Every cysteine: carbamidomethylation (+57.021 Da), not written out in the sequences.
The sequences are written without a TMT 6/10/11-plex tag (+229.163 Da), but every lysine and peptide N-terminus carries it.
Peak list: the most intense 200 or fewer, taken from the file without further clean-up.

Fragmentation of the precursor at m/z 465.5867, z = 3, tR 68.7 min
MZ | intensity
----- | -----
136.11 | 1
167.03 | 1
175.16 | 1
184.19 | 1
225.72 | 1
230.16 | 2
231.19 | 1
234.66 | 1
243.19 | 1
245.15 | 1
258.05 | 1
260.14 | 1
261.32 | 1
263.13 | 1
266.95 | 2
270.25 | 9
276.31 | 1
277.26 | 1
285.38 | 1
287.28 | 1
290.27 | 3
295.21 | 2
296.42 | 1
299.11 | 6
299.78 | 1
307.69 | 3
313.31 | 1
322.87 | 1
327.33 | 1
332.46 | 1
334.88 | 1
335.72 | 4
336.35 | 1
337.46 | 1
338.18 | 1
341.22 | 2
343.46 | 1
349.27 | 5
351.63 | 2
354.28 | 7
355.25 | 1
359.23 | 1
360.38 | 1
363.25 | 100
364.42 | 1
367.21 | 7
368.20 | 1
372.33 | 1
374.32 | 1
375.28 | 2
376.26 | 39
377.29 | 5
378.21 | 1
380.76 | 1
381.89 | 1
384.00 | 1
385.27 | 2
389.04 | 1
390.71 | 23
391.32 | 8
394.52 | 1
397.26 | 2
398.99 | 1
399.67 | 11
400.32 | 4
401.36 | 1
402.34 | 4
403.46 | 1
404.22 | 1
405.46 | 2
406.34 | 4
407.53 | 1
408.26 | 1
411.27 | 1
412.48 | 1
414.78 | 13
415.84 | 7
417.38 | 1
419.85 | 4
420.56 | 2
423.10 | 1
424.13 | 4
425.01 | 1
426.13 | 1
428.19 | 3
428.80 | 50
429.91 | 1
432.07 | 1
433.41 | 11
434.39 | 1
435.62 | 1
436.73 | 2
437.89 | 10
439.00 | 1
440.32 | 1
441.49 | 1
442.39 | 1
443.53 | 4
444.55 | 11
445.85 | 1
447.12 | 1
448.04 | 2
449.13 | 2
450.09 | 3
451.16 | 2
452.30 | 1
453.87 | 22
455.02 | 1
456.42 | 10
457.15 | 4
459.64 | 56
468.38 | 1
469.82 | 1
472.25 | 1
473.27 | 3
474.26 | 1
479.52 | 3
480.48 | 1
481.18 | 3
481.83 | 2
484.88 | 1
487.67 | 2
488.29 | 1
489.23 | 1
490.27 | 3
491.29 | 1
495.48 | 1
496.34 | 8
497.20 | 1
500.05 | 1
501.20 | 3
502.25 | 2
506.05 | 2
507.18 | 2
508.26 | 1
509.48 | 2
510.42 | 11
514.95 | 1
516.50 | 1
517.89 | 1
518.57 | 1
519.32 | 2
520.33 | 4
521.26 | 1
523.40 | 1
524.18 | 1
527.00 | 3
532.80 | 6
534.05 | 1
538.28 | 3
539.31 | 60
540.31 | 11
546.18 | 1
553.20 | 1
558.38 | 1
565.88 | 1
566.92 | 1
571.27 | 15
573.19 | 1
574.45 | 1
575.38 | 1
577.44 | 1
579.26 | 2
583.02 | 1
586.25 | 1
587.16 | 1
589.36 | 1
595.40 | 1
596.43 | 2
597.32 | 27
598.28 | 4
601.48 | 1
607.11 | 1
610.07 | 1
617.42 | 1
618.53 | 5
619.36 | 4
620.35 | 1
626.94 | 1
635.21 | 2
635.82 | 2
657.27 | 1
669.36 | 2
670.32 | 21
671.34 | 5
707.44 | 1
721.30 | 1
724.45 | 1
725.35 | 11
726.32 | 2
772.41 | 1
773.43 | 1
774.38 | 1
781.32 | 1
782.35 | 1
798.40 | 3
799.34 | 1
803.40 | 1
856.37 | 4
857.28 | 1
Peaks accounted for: 363.25 -> b4++, 539.31 -> y2, 459.64 -> precursor-H2O+++, 428.80 -> b5++, 376.26 -> y1, 597.32 -> b3, 670.32 -> y3, 399.67 -> y4++, 510.42 -> b6++, 725.35 -> b4, 540.31 -> y2 iso1, 270.25 -> y2++, 367.21 -> b1, 671.34 -> y3 iso1, 377.29 -> y1 iso1, 598.28 -> b3 iso1, 856.37 -> b5, 798.40 -> y4, 726.32 -> b4 iso1, 857.28 -> b5 iso1, 799.34 -> y4 iso1, 368.20 -> b1 iso1
Proposed sequence: HTEQMYK (good, 95%)
Modifications: only the fixed ones
Formula: C56[13C]8H101N13[15N]2O17S
Calculated mass: 1393.7430 Da
Error: -3.4 ppm
Explained intensity: 53%
Bond coverage: 5 of 6
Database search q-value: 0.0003
Protein match: Actin related protein 2/3 complex, subunit 4 (Arpc4, A0ABZ3NNN1)
Location: 167-173
Protein's organism: Rattus norvegicus
Observed mass: 1393.738 Da
Peptide ends: one end was not made by the enzyme

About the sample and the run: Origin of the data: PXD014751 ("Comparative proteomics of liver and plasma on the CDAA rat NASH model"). Organism(s): Rattus norvegicus. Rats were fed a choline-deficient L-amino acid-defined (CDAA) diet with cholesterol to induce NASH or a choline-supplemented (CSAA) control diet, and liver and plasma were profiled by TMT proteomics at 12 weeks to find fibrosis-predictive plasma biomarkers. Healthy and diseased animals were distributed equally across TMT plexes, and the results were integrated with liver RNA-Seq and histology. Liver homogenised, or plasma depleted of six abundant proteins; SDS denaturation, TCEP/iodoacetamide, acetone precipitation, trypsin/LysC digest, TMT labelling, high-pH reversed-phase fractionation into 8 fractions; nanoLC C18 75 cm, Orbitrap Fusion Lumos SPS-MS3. Sample conditions: strain: Han Wistar (RjHan:WI); time: 12 weeks on diet; diet: CDAA and CSAA animals mixed in one TMT plex. Digestion was done with trypsin. Instrument and fragmentation method: Orbitrap Fusion Lumos, CID. The fragment scans are low resolution (about ±0.5 m/z).